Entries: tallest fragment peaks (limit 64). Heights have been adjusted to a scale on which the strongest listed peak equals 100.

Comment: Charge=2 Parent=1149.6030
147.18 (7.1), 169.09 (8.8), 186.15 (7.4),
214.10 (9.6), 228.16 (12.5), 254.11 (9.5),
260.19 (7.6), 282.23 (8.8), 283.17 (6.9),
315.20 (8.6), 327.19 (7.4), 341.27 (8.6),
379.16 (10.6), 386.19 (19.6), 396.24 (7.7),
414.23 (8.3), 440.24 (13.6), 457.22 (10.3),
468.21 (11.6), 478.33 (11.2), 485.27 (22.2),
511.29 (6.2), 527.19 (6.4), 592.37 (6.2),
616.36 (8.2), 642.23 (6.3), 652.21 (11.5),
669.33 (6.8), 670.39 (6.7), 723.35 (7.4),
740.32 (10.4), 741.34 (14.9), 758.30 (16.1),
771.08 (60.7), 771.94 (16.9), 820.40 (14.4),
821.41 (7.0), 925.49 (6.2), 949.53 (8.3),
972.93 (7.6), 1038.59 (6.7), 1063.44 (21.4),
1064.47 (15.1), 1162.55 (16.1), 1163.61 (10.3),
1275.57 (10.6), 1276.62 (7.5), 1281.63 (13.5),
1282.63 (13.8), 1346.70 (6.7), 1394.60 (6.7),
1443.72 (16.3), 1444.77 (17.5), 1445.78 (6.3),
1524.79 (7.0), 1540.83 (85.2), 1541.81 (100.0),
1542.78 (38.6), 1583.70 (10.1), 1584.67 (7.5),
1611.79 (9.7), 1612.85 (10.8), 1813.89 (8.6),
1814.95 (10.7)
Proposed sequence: ASLNVSDAPPALVNEGFLQDIK, probability 99%
Mods: none
Chemical formula: C102H164N26O34
Intensity explained: 64%
Bond coverage: 14 of 21
Precursor neutral mass: 2297.191 Da
Peak annotations: 1541.81 y14 iso1, 1540.83 y14, 771.08 y14^2, 485.27 b5, 1063.44 y9, 386.19 b4, 1444.77 y13 iso1, 1443.72 y13, 1162.55 y10, 758.30 b8, 1064.47 y9 iso1, 741.34 b8-17, 820.40 y7, 468.21 b5-17, 1612.85 y15 iso1, 1814.95 y17 iso1, 1275.57 y11, 740.32 b8-18, 457.22 a5, 1163.61 y10 iso1, 1611.79 y15, 254.11 b3-18, 1813.89 y17, 949.53 y8, 616.36 y5, 260.19 y2, 1276.62 y11 iso1, 147.18 y1, 821.41 y7 iso1, 669.33 b7-18, 1346.70 y12

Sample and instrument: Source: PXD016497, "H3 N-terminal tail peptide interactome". The sample originates from Xenopus laevis. The digesting enzyme was trypsin. Peptides were fragmented with HCD and the spectra were recorded on Orbitrap Fusion. Fragment tolerance: 0.5 m/z.